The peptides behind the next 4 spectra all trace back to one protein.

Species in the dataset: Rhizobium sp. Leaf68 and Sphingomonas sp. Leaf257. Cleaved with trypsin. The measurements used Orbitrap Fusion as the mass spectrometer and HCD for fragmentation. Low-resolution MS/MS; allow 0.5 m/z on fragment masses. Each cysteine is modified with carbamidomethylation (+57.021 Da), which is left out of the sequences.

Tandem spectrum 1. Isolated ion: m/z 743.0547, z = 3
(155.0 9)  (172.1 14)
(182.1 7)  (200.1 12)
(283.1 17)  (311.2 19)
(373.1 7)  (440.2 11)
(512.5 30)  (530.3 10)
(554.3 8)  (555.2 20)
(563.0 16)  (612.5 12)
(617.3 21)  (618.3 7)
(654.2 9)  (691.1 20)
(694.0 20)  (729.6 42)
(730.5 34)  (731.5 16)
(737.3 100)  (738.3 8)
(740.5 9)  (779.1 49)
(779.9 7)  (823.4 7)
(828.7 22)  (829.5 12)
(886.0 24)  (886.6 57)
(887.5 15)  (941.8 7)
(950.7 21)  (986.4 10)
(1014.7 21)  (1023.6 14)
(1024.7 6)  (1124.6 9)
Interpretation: QAGAEDVVAYVTHGVLSGGAVAR [firm, 99%]
Explained peaks:
172.1,a2
182.1,b2-H2O
200.1,b2
311.2,b4-NH3
440.2,b5-NH3
512.5,y11²⁺
530.3,y6
554.3,b6-H2O
555.2,b6-NH3
563.0,y12²⁺
612.5,y13²⁺
617.3,y7
618.3,y7 isotope
654.2,b7-NH3
694.0,y14²⁺
729.6,y15²⁺
730.5,y8
731.5,y8 isotope
737.3,precursor-H2O³⁺
740.5,b15-H2O²⁺
779.1,y16²⁺
823.4,b9-H2O
828.7,y17²⁺
829.5,y9
886.0,y18²⁺
886.6,y10
887.5,y10 isotope
950.7,y19²⁺
986.4,b10-H2O or y20²⁺
1014.7,y21²⁺
1023.6,y11
1024.7,y11 isotope
1124.6,y12

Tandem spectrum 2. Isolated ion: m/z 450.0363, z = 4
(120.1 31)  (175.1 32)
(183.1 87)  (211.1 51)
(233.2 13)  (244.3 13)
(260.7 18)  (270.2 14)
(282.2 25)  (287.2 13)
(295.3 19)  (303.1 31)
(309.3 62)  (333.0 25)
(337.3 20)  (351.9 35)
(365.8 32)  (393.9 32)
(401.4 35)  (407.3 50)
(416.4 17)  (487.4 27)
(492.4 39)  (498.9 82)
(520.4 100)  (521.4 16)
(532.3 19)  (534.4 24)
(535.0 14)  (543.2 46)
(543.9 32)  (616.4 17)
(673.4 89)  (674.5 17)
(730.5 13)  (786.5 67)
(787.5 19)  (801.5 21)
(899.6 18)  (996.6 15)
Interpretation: IRHLPIAPLLGEAIKR [firm, 99%]
Explained peaks:
175.1,y1
244.3,y4²⁺
260.7,b4²⁺
270.2,b2
303.1,y2
309.3,b5²⁺
333.0,y9³⁺
337.3,y6²⁺
365.8,b6²⁺
401.4,b7²⁺
407.3,b3
416.4,y3
487.4,y4
498.9,y9²⁺
520.4,b4
521.4,b4 isotope
534.4,y10²⁺
616.4,y5
673.4,y6
674.5,y6 isotope
730.5,b6
786.5,y7
787.5,y7 isotope
801.5,b7
899.6,y8
996.6,y9

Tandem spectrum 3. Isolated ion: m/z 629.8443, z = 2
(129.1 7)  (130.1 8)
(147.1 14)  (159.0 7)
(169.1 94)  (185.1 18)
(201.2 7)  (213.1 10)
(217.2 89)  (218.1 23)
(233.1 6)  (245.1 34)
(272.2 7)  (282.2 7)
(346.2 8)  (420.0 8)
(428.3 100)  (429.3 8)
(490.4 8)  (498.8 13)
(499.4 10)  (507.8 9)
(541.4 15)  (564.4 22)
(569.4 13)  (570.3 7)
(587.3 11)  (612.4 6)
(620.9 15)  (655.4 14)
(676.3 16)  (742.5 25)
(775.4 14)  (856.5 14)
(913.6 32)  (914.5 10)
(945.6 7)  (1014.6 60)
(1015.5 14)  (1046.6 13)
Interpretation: LMTGNSNLPLAK [firm, 99%]
Explained peaks:
129.1,y1-H2O
130.1,y1-NH3
147.1,y1
201.2,y2-NH3
217.2,a2
218.1,y2
245.1,b2
346.2,b3
420.0,y8-H2O²⁺
428.3,y4
429.3,y4 isotope
498.8,y10-H2O²⁺
507.8,y10²⁺
541.4,y5
564.4,y11-H2O²⁺
587.3,b6-NH3
620.9,precursor-H2O²⁺
655.4,y6
742.5,y7
856.5,y8
913.6,y9
914.5,y9 isotope
1014.6,y10
1015.5,y10 isotope

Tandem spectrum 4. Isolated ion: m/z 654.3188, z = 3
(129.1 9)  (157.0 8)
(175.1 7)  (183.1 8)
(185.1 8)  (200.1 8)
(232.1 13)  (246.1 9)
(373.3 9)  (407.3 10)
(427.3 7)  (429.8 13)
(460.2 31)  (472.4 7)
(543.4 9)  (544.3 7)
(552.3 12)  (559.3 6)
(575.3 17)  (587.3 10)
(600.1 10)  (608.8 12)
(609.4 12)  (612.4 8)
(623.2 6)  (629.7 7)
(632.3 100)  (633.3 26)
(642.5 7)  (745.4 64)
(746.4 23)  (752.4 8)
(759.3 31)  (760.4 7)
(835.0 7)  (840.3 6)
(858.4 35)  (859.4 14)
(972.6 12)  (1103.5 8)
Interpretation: ERAGESEVMNIIGDVEGR [firm, 99%]
Explained peaks:
175.1,y1
232.1,y2
373.3,y7²⁺
429.8,b8²⁺ or y8²⁺
460.2,y4
552.3,y10²⁺ or b10²⁺
575.3,y5
600.1,b11-H2O²⁺
608.8,b11²⁺
612.4,b6-H2O
632.3,y6
633.3,y6 isotope
745.4,y7
746.4,y7 isotope
759.3,b7
760.4,b7 isotope
858.4,y8 or b8
972.6,y9
1103.5,b10 or y10

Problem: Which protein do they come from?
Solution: Ribose-phosphate pyrophosphokinase (prs, A0A147IWS1, Sphingomonas sanguinis).

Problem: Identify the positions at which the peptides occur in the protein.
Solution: LMTGNSNLPLAK (3-14), ERAGESEVMNIIGDVEGR (194-211), QAGAEDVVAYVTHGVLSGGAVAR (235-257), IRHLPIAPLLGEAIKR (284-299).

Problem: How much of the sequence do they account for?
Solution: The covered part amounts to 69 of 311 residues (22%).